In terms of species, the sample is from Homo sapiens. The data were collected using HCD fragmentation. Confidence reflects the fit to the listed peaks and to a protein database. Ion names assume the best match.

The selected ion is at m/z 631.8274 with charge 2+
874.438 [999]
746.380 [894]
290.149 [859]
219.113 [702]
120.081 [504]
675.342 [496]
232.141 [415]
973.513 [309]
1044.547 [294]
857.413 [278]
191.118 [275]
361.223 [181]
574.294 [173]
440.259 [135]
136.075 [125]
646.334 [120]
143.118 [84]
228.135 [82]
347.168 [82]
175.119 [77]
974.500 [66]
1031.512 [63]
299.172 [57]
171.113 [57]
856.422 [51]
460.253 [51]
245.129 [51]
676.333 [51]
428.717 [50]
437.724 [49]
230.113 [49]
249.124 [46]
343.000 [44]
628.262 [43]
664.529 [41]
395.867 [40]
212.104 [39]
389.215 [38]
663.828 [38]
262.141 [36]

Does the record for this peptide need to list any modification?
No, none.

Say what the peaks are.
120.081 → immonium F
143.118 → internal-AV-CO
171.113 → internal-AV
175.119 → y1
191.118 → a2
219.113 → b2
228.135 → internal-VQ
232.141 → y2
290.149 → b3
299.172 → internal-AVQ
347.168 → y3
361.223 → a4
389.215 → b4
428.717 → y8-H2O^2
437.724 → y8^2
460.253 → y4
574.294 → y5
675.342 → y6
746.380 → y7
856.422 → y8-H2O
857.413 → y8-NH3
874.438 → y8
973.513 → y9
1031.512 → b10
1044.547 → y10

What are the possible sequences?
FAAVQATNLDGR
Confidence in the match: 0.99
Competing matches: none

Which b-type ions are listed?
b2, b3, b4 and b10.

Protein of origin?
Zona pellucida-like domain-containing protein 1 (ZPLD1, Q8TCW7), residues 216 to 227.

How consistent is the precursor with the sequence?
From the calculated m/z, 631.8280, an error of -1.0 ppm follows.